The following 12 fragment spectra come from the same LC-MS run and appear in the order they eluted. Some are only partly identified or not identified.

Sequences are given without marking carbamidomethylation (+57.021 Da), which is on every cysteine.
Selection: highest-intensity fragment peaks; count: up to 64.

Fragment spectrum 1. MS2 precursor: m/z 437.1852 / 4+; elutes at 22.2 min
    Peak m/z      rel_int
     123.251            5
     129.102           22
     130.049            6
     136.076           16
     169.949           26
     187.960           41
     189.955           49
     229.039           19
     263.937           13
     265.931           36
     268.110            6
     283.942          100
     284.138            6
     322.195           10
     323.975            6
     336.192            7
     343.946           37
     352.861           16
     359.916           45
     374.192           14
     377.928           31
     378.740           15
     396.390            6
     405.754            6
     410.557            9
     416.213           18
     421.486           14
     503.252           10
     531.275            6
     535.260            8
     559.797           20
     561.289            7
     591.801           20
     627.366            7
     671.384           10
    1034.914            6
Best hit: no confident match

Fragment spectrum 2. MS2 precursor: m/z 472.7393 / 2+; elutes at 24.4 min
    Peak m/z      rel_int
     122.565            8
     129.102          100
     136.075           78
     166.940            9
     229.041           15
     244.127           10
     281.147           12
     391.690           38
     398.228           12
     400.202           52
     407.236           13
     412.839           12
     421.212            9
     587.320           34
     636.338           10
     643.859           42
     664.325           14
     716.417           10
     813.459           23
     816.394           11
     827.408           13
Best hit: KDKEYYV [more likely than not, 80%] / KEKYDYV [less likely, 5%]
The fragments do not clearly separate these candidates.
Matched peaks (top candidate):
ion	m/z
Imm-Y	136.075
b2	244.127
y2	281.147
b5	664.325

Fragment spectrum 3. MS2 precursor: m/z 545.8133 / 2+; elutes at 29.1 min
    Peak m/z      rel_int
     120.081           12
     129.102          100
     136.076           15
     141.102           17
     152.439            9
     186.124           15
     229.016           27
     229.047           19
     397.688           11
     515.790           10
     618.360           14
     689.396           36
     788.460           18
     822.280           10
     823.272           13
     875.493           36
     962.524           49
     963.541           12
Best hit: KSSVASLVGRS [almost certain, 99%]
Molecular formula: C45H83N15O16
Matched peaks:
ion	m/z
y6	618.360
y7	689.396
y8	788.460
y9	875.493
y10	962.524

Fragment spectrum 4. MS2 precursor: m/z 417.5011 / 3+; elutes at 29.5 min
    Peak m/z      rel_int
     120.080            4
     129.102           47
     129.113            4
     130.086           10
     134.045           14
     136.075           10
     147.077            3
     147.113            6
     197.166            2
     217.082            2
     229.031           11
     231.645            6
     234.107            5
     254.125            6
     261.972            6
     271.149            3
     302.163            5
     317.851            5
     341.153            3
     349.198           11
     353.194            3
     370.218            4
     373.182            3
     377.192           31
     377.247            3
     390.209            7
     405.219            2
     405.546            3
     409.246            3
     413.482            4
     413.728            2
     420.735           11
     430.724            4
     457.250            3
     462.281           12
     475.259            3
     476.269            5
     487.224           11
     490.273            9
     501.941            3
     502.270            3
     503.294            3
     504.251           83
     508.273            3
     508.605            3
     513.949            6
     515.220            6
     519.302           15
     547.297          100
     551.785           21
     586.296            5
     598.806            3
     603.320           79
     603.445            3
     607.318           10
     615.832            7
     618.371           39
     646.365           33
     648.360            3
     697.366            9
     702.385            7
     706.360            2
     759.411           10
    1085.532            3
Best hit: not identified

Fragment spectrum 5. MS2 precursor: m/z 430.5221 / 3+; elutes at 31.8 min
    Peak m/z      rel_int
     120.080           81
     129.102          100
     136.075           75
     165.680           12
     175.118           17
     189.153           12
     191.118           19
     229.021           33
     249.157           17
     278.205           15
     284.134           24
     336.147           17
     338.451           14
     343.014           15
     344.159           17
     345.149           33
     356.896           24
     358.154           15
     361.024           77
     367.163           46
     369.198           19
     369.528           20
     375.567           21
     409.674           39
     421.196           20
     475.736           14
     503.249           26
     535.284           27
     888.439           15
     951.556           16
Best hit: no confident match

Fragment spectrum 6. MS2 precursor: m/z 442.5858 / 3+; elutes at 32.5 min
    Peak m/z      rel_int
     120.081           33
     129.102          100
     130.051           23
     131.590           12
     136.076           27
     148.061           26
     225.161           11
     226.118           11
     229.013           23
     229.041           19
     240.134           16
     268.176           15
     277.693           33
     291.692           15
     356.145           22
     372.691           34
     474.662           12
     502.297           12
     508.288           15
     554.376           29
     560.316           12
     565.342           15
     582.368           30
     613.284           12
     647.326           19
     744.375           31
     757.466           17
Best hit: KRPSLPEEEKL [about even, 60%]
Matched peaks:
ion	m/z
b2-NH3	268.176
b5 2+	291.692
PEE internal	356.145
y6 2+	372.691
a5	554.376
b5-NH3	565.342
b5	582.368
PEEEK internal	613.284
y5	647.326
y6	744.375

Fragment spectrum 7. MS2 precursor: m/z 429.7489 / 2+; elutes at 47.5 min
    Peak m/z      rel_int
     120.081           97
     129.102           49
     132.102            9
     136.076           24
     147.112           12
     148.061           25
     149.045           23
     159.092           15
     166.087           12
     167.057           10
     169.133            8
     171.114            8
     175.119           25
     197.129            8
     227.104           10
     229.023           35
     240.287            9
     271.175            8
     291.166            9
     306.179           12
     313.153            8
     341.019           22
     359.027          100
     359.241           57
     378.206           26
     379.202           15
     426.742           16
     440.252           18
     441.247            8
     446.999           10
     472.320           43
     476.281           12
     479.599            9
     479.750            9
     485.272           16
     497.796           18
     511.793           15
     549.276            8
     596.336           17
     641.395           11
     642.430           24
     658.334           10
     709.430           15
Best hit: no confident match

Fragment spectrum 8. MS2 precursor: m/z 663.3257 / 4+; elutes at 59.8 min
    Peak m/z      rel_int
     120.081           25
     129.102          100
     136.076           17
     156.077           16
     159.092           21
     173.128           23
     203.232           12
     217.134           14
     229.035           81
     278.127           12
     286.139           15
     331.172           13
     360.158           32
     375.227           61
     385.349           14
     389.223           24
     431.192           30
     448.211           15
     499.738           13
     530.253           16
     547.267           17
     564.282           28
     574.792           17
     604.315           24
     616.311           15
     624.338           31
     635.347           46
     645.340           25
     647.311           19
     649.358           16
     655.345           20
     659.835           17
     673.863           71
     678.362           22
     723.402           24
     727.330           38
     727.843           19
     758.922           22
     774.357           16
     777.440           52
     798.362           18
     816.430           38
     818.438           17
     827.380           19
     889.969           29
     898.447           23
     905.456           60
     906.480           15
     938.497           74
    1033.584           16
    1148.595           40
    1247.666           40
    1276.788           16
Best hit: KSNPDLWGVSLCTVDGQRHSVGHT [highly likely, 90%]
Molecular formula: C112H176N36O37S
Matched peaks:
ion	m/z
Imm-W	159.092
y10 2+	547.267
y12 2+	647.311
b6	655.345
y13 2+	727.330
y15 2+	827.380
b8	898.447
Likely interfering peptide: KIHGQNVPFDAVVVDKSTGEGVIRS [z=4] - b7 777.440, y8 818.438, y11 1148.595, y12 1247.666

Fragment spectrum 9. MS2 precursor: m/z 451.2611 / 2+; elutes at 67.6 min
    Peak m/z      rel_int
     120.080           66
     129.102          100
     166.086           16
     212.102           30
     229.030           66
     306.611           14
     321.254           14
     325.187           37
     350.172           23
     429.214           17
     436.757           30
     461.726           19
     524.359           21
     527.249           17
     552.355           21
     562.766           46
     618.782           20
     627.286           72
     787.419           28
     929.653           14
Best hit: KVPNLPSF [more likely than not, 65%]
Matched peaks:
ion	m/z
Imm-F	120.080
y1	166.086
y3	350.172
a5	524.359
b5	552.355

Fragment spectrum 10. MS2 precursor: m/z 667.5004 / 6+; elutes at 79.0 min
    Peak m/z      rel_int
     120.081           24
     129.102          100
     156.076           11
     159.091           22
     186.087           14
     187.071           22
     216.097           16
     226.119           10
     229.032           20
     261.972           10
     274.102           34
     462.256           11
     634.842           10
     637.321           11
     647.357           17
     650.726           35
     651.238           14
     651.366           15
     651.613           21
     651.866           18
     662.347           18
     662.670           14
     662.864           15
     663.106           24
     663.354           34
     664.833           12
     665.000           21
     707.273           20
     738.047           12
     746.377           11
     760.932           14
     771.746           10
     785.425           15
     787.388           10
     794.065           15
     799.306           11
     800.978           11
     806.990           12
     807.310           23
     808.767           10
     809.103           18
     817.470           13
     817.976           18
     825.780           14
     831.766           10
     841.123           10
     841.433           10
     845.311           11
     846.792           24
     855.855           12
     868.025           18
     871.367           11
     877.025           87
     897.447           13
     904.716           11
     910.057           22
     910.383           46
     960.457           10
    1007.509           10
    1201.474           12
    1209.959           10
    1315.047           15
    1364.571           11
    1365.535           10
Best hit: no reliable match

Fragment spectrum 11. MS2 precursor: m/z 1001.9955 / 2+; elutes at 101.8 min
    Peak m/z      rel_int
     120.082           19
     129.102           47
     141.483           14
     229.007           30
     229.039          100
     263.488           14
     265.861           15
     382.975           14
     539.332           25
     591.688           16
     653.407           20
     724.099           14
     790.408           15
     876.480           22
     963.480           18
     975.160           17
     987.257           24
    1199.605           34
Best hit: no reliable match

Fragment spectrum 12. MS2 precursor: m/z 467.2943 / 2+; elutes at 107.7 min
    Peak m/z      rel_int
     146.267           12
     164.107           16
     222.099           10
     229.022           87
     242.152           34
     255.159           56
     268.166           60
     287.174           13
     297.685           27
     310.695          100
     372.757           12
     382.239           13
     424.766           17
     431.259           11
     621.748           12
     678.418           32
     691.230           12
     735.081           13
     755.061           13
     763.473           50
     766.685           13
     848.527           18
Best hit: not identified

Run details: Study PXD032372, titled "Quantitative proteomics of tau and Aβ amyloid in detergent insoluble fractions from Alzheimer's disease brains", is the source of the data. Source organism: Homo sapiens. Conditions of this sample: material: frontal cortex; clinical group: Alzheimer's disease. Peptides were generated by digestion with Lys-N. Instrument used: Orbitrap Eclipse. Fragmentation used: HCD.